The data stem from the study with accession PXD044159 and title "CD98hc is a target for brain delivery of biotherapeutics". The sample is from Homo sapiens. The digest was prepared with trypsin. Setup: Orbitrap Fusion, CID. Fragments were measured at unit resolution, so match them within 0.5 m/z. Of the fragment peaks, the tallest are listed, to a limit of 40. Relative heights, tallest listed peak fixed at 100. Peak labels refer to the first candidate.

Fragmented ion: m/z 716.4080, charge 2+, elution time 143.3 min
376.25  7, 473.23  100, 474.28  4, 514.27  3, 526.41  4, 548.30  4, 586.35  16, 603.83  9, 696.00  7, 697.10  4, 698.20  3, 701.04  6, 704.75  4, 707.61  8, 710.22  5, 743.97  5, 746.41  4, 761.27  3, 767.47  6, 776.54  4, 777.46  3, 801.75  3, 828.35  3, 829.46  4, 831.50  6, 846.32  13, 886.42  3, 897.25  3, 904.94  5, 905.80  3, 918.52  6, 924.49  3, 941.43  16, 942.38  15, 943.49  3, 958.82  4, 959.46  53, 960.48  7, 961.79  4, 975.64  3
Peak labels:
y1 +K[+229.1629]	376.25
y2 +P	473.23
y3 +L	586.35
y5 +NM	831.50
y6 +S	918.52
b5	514.27
b8 +SNM	846.32
b9 +L	959.46
b8-18	828.35
b9-18	941.43
y2 iso1	474.28
b9 iso1	960.48
Peptide call: DLTALSNMLPK[+229.1629]
Estimated confidence: almost certain, 99%
Close rivals: none close
Calculated mass: 1430.8006 Da | Precursor error: +0.6 ppm | Intensity explained: 64% | Bond coverage: 5 of 10 | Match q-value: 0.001 | Organism: Homo sapiens | Order not fixed by the main ion series: D1-L5, N7-M8